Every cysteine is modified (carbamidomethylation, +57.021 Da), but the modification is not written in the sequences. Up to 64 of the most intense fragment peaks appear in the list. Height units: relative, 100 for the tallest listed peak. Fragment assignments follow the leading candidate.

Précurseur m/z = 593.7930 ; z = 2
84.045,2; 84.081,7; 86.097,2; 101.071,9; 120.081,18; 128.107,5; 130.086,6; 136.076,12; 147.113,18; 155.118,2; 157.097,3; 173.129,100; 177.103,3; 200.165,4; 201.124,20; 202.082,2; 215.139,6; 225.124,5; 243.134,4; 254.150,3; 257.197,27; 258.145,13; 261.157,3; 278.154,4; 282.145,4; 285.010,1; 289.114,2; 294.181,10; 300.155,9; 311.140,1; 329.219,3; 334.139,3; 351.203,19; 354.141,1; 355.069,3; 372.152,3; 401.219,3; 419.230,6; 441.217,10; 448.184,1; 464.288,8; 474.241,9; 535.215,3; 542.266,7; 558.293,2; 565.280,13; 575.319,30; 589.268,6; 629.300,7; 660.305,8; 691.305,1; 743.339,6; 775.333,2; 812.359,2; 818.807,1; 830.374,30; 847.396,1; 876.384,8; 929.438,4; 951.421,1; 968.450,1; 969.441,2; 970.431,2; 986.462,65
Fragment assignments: y1 +K = 147.113; y2 +M = 278.154; y3 +Y = 441.217; y4 +T = 542.266; y5 +S = 629.300; y6 +N = 743.339; y7 +S = 830.374; y8 +V = 929.438; y9 +G = 986.462; b2 +TV = 201.124; b3 +G = 258.145; b6 +VSN = 558.293; y1-NH3 = 130.086; y7-H2O = 812.359; y9-H2O = 968.450; y9-NH3 = 969.441; a2 = 173.129; int(VG) = 157.097; int(SN) = 202.082; int(SNS) = 289.114; Imm-K-NH3 = 84.081; Imm-Y = 136.076
Interpretation: TVGVSNSTYMK, very high
Calculated monoisotopic mass: 1185.5700 Da; Share of listed intensity explained: 56%; Cleavages seen: 9 of 10; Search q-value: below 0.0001; Order not shown by the fragments: T1-V2

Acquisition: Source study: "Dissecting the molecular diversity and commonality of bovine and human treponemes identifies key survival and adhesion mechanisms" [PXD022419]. The sample: organism: Treponema phagedenis; material: cell pellet. The enzyme used for digestion was trypsin. Recorded on Q Exactive.